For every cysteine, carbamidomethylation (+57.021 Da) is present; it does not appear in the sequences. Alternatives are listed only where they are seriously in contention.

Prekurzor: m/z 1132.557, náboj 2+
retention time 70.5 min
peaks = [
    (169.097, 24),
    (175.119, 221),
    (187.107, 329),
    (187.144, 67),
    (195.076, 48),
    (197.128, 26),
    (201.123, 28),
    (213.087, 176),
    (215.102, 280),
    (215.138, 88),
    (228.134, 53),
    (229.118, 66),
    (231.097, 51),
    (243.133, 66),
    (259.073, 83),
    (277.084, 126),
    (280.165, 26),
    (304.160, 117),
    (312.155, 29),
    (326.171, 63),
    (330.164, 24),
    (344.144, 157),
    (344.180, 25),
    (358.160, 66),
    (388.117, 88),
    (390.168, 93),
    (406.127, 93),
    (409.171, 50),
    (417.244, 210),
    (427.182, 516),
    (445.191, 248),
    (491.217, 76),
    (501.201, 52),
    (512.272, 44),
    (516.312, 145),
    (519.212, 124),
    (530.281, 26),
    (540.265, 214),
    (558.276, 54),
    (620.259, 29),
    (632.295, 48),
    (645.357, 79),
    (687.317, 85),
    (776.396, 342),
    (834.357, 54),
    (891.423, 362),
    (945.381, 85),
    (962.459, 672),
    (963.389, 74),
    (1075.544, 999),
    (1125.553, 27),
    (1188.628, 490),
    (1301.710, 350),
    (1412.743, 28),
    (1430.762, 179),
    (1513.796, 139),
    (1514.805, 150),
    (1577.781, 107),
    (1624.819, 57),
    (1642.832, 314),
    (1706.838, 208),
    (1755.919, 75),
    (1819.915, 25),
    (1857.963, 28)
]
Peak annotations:
y1 +R	175.119
y2 +E	304.160
y3 +L	417.244
y4 +V	516.312
y5 +E	645.357
y6 +M	776.396
y7 +D	891.423
y8 +A	962.459
y9 +L	1075.544
y10 +I	1188.628
y11 +L	1301.710
y12 +E	1430.762
y13 +M(ox)	1577.781
y14 +E	1706.838
y15 +I	1819.915
b2 +DV	215.102
b3 +E	344.144
b4 +T	445.191
b5 +I	558.276
b6 +E	687.317
b7 +M(ox)	834.357
b8 +E	963.389
y12-H2O	1412.743
y13-CH4SO	1513.796
y14-CH4SO	1642.832
y15-CH4SO	1755.919
b4-H2O	427.182
b5-H2O	540.265
b8-H2O	945.381
a2	187.107
a5	530.281
int. TI-CO	187.144
int. TI-H2O	197.128
int. VE-CO	201.123
int. ET-H2O	213.087
int. TI	215.138
int. VE	229.118
int. ET	231.097
int. IE	243.133
int. EM(ox)-H2O	259.073
int. EM(ox)	277.084
int. VET-H2O	312.155
int. ETI-H2O	326.171
int. VET	330.164
int. ETI	344.180
int. EM(ox)E-H2O	388.117
int. IEM(ox)	390.168
int. EM(ox)E	406.127
int. TIEM(ox)	491.217
int. IEM(ox)E	519.212
y13-CH4SO iso1	1514.805
Candidate: DVETIEM(ox)ELILADMEVLER
Assignment confidence: near certain
Elemental formula: C96H162N22O36S2 | Explained intensity: 94% | Backbone bonds with an ion: 17 of 18 | Source protein: Ribosome-binding ATPase YchF (ychF, A3DDT2) | Location: 122-140 | Organism: Acetivibrio thermocellus | Measured neutral mass: 2263.099 Da | Residues the ladder does not order: D1-V2

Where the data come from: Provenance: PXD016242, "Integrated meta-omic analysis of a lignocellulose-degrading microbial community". Recorded for this sample: organism: SEM1b microbial consortium (Ruminiclostridium thermocellum, Coprothermobacter proteolyticus, Methanothermobacter thermautotrophicus and others); material: cells from culture; medium: spruce cellulose medium; time: 18 h. Digested with trypsin. Recorded with HCD fragmentation (instrument: Q Exactive).